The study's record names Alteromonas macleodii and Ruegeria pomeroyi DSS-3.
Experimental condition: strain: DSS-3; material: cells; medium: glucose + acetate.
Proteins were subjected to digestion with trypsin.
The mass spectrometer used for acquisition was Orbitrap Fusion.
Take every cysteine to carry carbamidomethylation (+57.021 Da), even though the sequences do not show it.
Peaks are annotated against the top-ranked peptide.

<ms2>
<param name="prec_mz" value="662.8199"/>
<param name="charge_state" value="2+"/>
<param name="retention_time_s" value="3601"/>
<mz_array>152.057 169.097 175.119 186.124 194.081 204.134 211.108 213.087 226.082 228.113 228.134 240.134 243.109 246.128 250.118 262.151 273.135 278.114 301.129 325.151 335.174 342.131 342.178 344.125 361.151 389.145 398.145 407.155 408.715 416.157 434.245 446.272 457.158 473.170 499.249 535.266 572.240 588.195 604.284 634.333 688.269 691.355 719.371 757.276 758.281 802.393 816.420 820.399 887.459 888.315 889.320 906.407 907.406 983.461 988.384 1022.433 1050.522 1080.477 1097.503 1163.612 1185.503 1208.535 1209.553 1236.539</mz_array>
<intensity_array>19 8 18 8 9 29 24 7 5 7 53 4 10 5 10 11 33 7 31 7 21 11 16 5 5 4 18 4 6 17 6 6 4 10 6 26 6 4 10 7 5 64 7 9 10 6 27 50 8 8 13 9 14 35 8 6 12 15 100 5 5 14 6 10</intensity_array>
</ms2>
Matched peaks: [(175.119, "y1"), (211.108, "b2-NH3"), (228.134, "b2"), (243.109, "int(QN)"), (250.118, "int(NY-CO)"), (262.151, "y2"), (278.114, "int(NY)"), (325.151, "b3-NH3"), (342.178, "b3"), (361.151, "int(CIS)"), (389.145, "int(NYE-H2O)"), (407.155, "int(NYE)"), (535.266, "y4"), (604.284, "y10-H2O++"), (634.333, "y5"), (691.355, "y6"), (802.393, "y7-H2O"), (820.399, "y7"), (983.461, "y8"), (1080.477, "y9-NH3"), (1097.503, "y9"), (1208.535, "y10-NH3")]
Best match: VQNYEGVCISR
Reliability: confident
Close rivals: n/a
Formula: C55H89N17O19S | Monoisotopic mass: 1323.6241 Da | Precursor error: +0.8 ppm | Bonds covered: 8 of 10 | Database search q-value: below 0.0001 | Protein's organism: Ruegeria pomeroyi | Measured neutral mass: 1323.625 Da
Probable co-eluting peptide: HYDPDEMVMGK, charge 2, m/z 661.28; its peaks: y2 204.134, b2 301.129, y3 335.174, b3 416.157, y4 434.245, b6 757.276, b7 888.315, y8 906.407